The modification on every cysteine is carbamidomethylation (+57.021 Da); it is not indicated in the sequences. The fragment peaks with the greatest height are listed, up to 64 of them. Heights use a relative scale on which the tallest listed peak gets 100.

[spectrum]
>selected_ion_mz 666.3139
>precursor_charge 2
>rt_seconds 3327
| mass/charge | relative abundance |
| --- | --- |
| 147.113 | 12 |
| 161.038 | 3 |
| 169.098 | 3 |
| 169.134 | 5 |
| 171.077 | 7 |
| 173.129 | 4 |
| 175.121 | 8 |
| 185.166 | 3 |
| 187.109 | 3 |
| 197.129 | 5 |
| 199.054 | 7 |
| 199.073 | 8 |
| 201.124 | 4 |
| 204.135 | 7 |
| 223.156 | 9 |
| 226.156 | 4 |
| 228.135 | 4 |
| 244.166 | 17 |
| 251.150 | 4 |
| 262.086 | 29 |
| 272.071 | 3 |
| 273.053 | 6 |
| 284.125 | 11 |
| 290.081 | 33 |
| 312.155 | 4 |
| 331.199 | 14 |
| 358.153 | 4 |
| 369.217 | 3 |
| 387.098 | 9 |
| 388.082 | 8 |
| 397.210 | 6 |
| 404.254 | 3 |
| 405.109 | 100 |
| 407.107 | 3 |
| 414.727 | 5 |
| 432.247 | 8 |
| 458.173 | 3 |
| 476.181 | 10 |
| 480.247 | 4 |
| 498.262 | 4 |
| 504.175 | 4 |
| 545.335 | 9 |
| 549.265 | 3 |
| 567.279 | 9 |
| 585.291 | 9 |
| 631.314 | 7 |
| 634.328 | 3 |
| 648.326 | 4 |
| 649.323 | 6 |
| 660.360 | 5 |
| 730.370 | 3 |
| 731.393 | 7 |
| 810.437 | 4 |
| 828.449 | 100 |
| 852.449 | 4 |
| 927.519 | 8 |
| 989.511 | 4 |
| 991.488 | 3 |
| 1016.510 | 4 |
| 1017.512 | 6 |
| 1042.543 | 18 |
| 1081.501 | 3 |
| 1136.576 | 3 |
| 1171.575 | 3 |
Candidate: CEDVPADLTSPK, firm, 99%
Mods: only the fixed ones
Chemical formula: C55H90N14O22S
Theoretical neutral mass: 1330.6075 Da
Source protein: Serine protease HP21 (F5BZV1)
Position in protein: 110-121
Residues whose order the peaks leave open: C1-E2
What each peak is: y(1) = 147.113 | y(2) = 244.166 | y(3) = 331.199 | y(4) = 432.247 | y(5) = 545.335 | y(6) = 660.360 | y(7) = 731.393 | y(8) = 828.449 | y(8)^2 = 414.727 | y(9) = 927.519 | y(10) = 1042.543 | b(2) = 290.081 | b(3) = 405.109 | b(4) = 504.175 | y(2)-18 = 226.156 | y(8)-18 = 810.437 | b(2)-18 = 272.071 | b(3)-18 = 387.098 | a(2) = 262.086 | a(4) = 476.181 | int PA = 169.098 | int VP-28 = 169.134 | int VP = 197.129 | int PAD = 284.125 | int DVP = 312.155 | int PADL = 397.210 | int PADLTS = 585.291

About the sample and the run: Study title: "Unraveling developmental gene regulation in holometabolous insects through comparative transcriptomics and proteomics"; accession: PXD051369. Sampled organism(s): Bombyx mori. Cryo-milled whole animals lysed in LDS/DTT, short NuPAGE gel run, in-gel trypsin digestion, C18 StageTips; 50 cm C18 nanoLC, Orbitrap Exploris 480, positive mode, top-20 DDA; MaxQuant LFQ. Experimental condition: material: whole animal; time: pupa, day 3 post-pupation; stage: pupa. Cleavage enzyme: trypsin. Spectra were acquired by HCD fragmentation; the instrument was Orbitrap Exploris 480.